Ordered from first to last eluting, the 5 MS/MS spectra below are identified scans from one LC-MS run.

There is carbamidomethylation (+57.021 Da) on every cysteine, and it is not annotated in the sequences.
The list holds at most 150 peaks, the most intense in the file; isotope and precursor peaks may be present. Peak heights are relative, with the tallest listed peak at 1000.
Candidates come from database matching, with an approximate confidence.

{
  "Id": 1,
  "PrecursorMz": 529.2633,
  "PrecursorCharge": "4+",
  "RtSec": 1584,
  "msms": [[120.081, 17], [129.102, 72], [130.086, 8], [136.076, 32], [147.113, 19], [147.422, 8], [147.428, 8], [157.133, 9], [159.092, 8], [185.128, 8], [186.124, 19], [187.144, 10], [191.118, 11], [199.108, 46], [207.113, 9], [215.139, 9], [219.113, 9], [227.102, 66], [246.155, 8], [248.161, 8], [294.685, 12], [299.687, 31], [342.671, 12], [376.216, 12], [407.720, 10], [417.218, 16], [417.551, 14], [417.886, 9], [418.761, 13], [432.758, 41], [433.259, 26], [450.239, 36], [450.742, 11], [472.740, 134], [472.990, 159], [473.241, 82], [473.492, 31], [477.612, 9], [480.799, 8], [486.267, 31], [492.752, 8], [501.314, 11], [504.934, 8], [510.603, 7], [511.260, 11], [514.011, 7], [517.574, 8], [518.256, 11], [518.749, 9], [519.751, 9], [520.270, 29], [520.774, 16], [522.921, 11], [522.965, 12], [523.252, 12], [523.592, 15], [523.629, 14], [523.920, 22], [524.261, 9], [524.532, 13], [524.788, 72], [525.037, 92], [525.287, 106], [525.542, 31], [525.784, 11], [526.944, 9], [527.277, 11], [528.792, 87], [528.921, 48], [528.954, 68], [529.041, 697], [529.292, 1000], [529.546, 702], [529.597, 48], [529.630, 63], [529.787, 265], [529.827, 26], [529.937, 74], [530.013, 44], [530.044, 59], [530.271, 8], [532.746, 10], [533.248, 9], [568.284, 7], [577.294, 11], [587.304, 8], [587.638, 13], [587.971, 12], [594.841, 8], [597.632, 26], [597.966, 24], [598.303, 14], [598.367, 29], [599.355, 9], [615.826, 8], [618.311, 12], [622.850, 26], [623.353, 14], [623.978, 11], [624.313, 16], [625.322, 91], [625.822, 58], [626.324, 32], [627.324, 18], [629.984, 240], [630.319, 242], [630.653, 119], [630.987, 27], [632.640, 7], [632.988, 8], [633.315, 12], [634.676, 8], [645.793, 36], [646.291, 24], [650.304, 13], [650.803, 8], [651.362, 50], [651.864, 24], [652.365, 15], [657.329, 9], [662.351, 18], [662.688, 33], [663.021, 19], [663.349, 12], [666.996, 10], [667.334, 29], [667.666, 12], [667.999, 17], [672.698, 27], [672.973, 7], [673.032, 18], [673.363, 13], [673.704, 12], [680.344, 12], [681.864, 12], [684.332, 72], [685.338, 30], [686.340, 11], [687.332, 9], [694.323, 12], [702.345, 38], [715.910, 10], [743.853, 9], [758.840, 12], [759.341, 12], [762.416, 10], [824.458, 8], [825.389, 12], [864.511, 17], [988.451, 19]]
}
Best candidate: PEPPDTGVSHLCPEPPKTR (probable, 90%)
Elemental formula: C91H144N26O30S
Observed mass: 2113.024 Da
Residues whose order the peaks leave open: P1-E2, P4-D5, T6-L11, P16-R19
Interpreted peaks: 501.314 = y4 | 598.367 = y5 | 299.687 = y5²⁺ | 824.458 = y7 | 492.752 = y8²⁺ | 526.944 = y14³⁺ | 597.632 = y16³⁺ | 629.984 = y17³⁺ | 472.740 = y17⁴⁺ | 227.102 = b2 | 645.793 = b12²⁺ | 694.323 = b13²⁺ | 758.840 = b14²⁺ | 199.108 = a2 | 472.990 = y17⁴⁺+i | 473.241 = y17⁴⁺+2i | 473.492 = y17⁴⁺+3i | 527.277 = y14³⁺+i | 597.966 = y16³⁺+i | 598.303 = y16³⁺+2i | 630.319 = y17³⁺+i | 630.653 = y17³⁺+2i | 630.987 = y17³⁺+3i | 646.291 = b12²⁺+i | 759.341 = b14²⁺+i

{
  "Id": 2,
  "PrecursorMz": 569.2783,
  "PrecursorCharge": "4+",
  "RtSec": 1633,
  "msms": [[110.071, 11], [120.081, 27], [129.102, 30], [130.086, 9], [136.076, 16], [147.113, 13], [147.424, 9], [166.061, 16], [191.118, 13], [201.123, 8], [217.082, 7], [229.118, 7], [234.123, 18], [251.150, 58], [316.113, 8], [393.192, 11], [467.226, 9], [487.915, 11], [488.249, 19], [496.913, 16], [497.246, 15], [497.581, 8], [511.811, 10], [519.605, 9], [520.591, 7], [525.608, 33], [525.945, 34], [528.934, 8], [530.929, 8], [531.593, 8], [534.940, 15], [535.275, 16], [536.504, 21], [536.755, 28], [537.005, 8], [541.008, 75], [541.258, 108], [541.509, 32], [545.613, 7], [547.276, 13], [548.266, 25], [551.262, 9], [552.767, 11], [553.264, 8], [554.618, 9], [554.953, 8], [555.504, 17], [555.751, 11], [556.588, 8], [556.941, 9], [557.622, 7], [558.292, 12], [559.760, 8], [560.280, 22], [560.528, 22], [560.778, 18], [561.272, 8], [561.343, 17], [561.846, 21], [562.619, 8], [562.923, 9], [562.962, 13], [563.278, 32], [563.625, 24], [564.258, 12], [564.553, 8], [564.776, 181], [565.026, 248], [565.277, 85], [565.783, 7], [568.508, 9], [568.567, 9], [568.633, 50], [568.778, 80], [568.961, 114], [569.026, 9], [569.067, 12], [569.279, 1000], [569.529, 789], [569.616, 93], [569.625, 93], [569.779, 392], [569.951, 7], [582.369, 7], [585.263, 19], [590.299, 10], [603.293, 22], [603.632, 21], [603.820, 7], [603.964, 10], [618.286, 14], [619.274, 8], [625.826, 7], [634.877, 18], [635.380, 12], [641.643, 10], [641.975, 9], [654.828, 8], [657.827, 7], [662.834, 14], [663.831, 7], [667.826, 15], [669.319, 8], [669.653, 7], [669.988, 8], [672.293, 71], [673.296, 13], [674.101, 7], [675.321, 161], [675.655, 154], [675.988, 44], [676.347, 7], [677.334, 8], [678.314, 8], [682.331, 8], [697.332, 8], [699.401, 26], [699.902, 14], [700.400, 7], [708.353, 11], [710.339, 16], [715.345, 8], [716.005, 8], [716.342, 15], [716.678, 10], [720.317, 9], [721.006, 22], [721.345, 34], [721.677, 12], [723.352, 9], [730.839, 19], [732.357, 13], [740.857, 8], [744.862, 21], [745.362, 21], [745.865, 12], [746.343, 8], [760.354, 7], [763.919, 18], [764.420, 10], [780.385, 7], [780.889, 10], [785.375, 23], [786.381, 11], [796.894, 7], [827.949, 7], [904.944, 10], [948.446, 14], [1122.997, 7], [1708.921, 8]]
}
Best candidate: IHTDFTAHQKFYLSDEHGK (secure, 99%)
Elemental formula: C103H148N28O31
Observed mass: 2273.084 Da
Residues whose order the peaks leave open: F5-T6, Q9-K10, D15-G18
Interpreted peaks: 147.113 = y1 | 585.263 = y5 | 672.293 = y6 | 785.375 = y7 | 393.192 = y7²⁺ | 948.446 = y8 | 548.266 = y9²⁺ | 676.347 = y11²⁺ | 744.862 = y12²⁺ | 496.913 = y12³⁺ | 780.385 = y13²⁺ | 520.591 = y13³⁺ | 603.293 = y15³⁺ | 641.643 = y16³⁺ | 675.321 = y17³⁺ | 721.006 = y18³⁺ | 541.008 = y18⁴⁺ | 251.150 = b2 | 467.226 = b4 | 715.345 = b6 | 590.299 = b10²⁺ | 745.362 = b12²⁺ | 534.940 = b13³⁺ | 129.102 = y1-H2O | 130.086 = y1-NH3 | 667.826 = y11-NH3²⁺ | 697.332 = b6-H2O | 654.828 = b11-H2O²⁺ | 564.776 = precursor-H2O⁴⁺ | 565.026 = precursor-NH3⁴⁺ | 569.279 = precursor⁴⁺ | 201.123 = internal LS | 217.082 = internal TD | 110.071 = immonium H | 120.081 = immonium F | 136.076 = immonium Y | 497.246 = y12³⁺+i | 497.581 = y12³⁺+2i | 535.275 = b13³⁺+i | 541.258 = y18⁴⁺+i | 541.509 = y18⁴⁺+2i | 565.277 = precursor-NH3⁴⁺+i | 569.529 = precursor⁴⁺+i | 569.779 = precursor⁴⁺+2i | 603.632 = y15³⁺+i | 603.964 = y15³⁺+2i | 641.975 = y16³⁺+i | 673.296 = y6+i | 675.655 = y17³⁺+i | 675.988 = y17³⁺+2i | 721.345 = y18³⁺+i | 721.677 = y18³⁺+2i | 745.865 = b12²⁺+i | 780.889 = y13²⁺+i | 786.381 = y7+i

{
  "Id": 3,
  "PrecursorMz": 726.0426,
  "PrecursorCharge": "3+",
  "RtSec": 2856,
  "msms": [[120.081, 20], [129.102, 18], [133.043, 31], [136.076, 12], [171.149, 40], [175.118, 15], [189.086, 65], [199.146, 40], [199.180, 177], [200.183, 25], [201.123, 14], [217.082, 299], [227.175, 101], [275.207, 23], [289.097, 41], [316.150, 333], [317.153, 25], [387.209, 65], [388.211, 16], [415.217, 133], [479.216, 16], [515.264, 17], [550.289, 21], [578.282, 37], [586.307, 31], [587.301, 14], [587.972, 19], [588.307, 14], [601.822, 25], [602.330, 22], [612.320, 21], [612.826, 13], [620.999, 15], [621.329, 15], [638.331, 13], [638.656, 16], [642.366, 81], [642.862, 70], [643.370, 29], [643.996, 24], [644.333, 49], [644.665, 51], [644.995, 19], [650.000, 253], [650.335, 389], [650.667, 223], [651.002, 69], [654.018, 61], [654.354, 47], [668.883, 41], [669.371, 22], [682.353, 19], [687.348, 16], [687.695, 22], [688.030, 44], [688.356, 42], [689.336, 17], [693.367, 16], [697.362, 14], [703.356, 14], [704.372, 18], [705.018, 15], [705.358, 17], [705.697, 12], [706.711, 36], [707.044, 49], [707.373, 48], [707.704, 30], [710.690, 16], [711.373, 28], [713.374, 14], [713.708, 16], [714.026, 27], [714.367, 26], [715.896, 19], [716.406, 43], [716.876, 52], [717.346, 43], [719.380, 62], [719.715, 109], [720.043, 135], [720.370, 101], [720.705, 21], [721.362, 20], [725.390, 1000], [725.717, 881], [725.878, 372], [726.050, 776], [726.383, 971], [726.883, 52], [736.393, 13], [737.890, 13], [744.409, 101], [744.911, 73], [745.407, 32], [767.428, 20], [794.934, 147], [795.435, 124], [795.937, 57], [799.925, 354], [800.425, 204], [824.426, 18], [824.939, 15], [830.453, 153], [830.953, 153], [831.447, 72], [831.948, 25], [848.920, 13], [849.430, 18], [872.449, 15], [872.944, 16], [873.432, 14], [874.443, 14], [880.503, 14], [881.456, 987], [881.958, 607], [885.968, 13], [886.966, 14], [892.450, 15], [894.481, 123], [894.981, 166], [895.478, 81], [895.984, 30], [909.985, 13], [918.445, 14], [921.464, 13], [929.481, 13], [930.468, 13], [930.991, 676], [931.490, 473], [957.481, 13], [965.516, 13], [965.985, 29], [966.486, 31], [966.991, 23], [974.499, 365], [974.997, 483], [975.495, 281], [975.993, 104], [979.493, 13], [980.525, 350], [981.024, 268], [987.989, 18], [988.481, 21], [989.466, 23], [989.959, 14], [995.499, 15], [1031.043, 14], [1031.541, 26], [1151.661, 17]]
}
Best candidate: SEVVYFDGQSALLYTLDKK (secure, 99%)
Elemental formula: C100H154N22O32
Observed mass: 2175.106 Da
Residues whose order the peaks leave open: S1-E2, F6-D7, G8-Q9, S10-L13, Y14-D17
Interpreted peaks: 275.207 = y2 | 767.428 = y6 | 1151.661 = y10 | 668.883 = y12²⁺ | 799.925 = y14²⁺ | 881.456 = y15²⁺ | 930.991 = y16²⁺ | 620.999 = y16³⁺ | 980.525 = y17²⁺ | 654.018 = y17³⁺ | 217.082 = b2 | 316.150 = b3 | 415.217 = b4 | 578.282 = b5 | 129.102 = y1-H2O | 872.449 = y15-H2O²⁺ | 189.086 = a2 | 550.289 = a5 | 199.180 = internal LL-CO | 227.175 = internal LL | 120.081 = immonium F | 136.076 = immonium Y | 200.183 = internal LL-CO+i | 317.153 = b3+i | 621.329 = y16³⁺+i | 654.354 = y17³⁺+i | 800.425 = y14²⁺+i | 872.944 = y15-H2O²⁺+i | 881.958 = y15²⁺+i | 931.490 = y16²⁺+i | 981.024 = y17²⁺+i

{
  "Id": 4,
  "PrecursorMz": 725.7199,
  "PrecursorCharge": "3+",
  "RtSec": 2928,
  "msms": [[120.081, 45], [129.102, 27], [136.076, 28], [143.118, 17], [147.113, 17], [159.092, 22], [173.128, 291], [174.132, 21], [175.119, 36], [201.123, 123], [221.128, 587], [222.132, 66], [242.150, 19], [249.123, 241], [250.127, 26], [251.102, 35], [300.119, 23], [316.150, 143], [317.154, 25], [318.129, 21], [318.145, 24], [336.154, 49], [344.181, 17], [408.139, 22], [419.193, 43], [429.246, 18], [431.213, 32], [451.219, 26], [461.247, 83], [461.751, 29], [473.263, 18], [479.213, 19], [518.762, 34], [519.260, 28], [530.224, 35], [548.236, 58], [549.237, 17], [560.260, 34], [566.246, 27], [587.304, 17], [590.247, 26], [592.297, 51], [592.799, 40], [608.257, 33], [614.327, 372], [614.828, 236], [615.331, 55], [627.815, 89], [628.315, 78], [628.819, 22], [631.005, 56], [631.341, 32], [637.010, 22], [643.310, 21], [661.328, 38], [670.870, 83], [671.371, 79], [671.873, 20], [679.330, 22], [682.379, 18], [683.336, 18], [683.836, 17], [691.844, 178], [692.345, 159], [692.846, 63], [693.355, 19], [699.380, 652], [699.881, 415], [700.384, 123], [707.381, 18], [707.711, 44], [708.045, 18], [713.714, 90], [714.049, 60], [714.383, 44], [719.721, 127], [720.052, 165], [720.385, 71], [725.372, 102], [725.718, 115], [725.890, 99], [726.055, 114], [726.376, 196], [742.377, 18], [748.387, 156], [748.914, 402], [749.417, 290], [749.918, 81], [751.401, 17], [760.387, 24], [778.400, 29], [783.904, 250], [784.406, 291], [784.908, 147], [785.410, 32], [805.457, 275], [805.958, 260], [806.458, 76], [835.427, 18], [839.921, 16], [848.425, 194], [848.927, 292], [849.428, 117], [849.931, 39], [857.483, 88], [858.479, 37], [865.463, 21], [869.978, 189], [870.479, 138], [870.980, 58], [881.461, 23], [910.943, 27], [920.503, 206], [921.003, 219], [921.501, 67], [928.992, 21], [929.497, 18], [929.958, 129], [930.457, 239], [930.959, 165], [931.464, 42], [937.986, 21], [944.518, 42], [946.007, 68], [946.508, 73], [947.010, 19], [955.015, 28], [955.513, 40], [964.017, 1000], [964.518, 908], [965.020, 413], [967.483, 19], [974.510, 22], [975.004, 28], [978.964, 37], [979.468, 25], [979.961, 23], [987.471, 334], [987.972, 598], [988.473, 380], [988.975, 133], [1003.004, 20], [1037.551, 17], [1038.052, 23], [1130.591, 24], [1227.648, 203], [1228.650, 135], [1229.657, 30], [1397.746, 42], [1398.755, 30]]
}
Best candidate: TFSTELVGLPWSPEKINTR (secure, 99%)
Elemental formula: C99H155N25O30
Observed mass: 2174.138 Da
Residues whose order the peaks leave open: P13-T18
Interpreted peaks: 175.119 = y1 | 857.483 = y7 | 429.246 = y7²⁺ | 944.518 = y8 | 1130.591 = y9 | 1227.648 = y10 | 614.327 = y10²⁺ | 670.870 = y11²⁺ | 1397.746 = y12 | 699.380 = y12²⁺ | 748.914 = y13²⁺ | 805.457 = y14²⁺ | 869.978 = y15²⁺ | 920.503 = y16²⁺ | 964.017 = y17²⁺ | 1037.551 = y18²⁺ | 249.123 = b2 | 336.154 = b3 | 566.246 = b5 | 679.330 = b6 | 778.400 = b7 | 835.427 = b8 | 955.015 = y17-H2O²⁺ | 955.513 = y17-NH3²⁺ | 318.145 = b3-H2O | 419.193 = b4-H2O | 548.236 = b5-H2O | 760.387 = b7-H2O | 221.128 = a2 | 719.721 = precursor-H2O³⁺ | 725.718 = precursor³⁺ | 300.119 = internal STE-H2O | 318.129 = internal STE | 344.181 = internal TEL | 431.213 = internal STEL | 120.081 = immonium F | 159.092 = immonium W | 222.132 = a2+i | 250.127 = b2+i | 549.237 = b5-H2O+i | 614.828 = y10²⁺+i | 615.331 = y10²⁺+2i | 671.371 = y11²⁺+i | 671.873 = y11²⁺+2i | 699.881 = y12²⁺+i | 700.384 = y12²⁺+2i | 720.052 = precursor-H2O³⁺+i | 720.385 = precursor-H2O³⁺+2i | 726.055 = precursor³⁺+i | 749.417 = y13²⁺+i | 749.918 = y13²⁺+2i | 805.958 = y14²⁺+i | 806.458 = y14²⁺+2i | 858.479 = y7+i | 870.479 = y15²⁺+i | 870.980 = y15²⁺+2i | 921.003 = y16²⁺+i | 921.501 = y16²⁺+2i | 964.518 = y17²⁺+i | 965.020 = y17²⁺+2i | 1038.052 = y18²⁺+i | 1228.650 = y10+i | 1229.657 = y10+2i | 1398.755 = y12+i

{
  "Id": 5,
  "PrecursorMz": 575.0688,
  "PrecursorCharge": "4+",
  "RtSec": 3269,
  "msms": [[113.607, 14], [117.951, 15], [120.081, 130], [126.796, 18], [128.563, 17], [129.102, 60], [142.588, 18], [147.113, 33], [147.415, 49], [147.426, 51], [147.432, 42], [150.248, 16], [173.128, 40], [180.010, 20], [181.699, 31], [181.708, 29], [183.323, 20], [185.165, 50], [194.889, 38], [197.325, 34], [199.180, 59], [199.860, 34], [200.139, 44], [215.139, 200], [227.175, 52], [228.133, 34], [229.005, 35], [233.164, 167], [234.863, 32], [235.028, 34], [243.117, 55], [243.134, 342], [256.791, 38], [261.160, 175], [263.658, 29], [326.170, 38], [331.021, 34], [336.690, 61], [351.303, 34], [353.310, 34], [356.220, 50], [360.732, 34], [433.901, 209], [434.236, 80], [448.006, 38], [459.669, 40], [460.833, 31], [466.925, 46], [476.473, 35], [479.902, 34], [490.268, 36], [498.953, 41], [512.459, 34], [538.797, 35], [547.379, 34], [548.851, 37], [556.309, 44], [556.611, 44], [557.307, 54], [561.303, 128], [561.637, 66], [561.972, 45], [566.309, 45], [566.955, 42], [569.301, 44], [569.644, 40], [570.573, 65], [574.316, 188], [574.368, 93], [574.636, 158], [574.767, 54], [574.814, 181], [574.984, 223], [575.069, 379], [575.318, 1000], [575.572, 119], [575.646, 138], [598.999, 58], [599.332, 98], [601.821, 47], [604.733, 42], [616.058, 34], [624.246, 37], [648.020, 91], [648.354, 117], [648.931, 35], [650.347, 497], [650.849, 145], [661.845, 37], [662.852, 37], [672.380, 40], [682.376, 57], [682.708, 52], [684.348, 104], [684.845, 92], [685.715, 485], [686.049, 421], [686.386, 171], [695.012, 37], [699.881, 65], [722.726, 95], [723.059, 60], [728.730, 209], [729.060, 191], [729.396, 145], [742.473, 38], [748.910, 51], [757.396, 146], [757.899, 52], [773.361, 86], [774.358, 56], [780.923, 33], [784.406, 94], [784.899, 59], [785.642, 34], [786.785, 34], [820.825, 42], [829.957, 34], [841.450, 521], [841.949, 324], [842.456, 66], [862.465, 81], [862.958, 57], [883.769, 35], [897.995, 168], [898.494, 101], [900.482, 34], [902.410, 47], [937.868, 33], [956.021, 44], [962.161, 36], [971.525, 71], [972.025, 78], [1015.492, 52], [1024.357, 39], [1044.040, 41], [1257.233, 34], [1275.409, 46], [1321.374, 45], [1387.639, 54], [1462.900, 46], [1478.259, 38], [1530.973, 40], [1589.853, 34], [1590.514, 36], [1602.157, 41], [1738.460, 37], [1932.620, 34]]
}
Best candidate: IEIFLPTKVLQLESCLEHK (probable, 90%)
Elemental formula: C105H173N25O30S
Observed mass: 2296.246 Da
Residues whose order the peaks leave open: P6-Q11, S14-E17
Interpreted peaks: 147.113 = y1 | 142.588 = y2²⁺ | 773.361 = y6 | 902.410 = y7 | 1015.492 = y8 | 841.450 = y14²⁺ | 561.303 = y14³⁺ | 897.995 = y15²⁺ | 598.999 = y15³⁺ | 971.525 = y16²⁺ | 648.020 = y16³⁺ | 685.715 = y17³⁺ | 728.730 = y18³⁺ | 243.134 = b2 | 356.220 = b3 | 129.102 = y1-H2O | 784.406 = y13-NH3²⁺ | 215.139 = a2 | 570.573 = precursor-H2O⁴⁺ | 575.069 = precursor⁴⁺ | 120.081 = immonium F | 561.637 = y14³⁺+i | 561.972 = y14³⁺+2i | 575.318 = precursor⁴⁺+i | 575.572 = precursor⁴⁺+2i | 599.332 = y15³⁺+i | 648.354 = y16³⁺+i | 686.049 = y17³⁺+i | 686.386 = y17³⁺+2i | 729.060 = y18³⁺+i | 729.396 = y18³⁺+2i | 774.358 = y6+i | 841.949 = y14²⁺+i | 842.456 = y14²⁺+2i | 898.494 = y15²⁺+i | 972.025 = y16²⁺+i

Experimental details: Sample details: run type: standard. Frag. method: HCD. Sample: chemically synthesised peptides.